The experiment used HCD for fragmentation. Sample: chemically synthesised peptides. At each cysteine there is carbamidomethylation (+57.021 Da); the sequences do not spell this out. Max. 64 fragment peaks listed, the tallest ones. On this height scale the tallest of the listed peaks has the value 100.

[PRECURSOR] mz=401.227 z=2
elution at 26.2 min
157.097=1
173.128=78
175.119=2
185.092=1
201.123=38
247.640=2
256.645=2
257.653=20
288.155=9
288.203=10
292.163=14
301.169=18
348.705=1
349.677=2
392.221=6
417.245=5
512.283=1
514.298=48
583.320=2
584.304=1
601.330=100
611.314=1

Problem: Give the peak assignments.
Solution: y_1 +R (175.119), y_2 +L (288.203), y_3 +E (417.245), y_4 +P (514.298), y_4++ (257.653), y_5 +S (601.330), y_5++ (301.169), b_2 +SL (201.123), b_3 +S (288.155), y_5-H2O (583.320), y_5-NH3 (584.304), y_5-H2O++ (292.163), y_6-H2O++ (348.705), a_2 (173.128), precursor-H2O++ (392.221), internal SP-CO (157.097), internal SP (185.092)

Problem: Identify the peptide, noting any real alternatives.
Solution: {"SLSPELR": "99%"}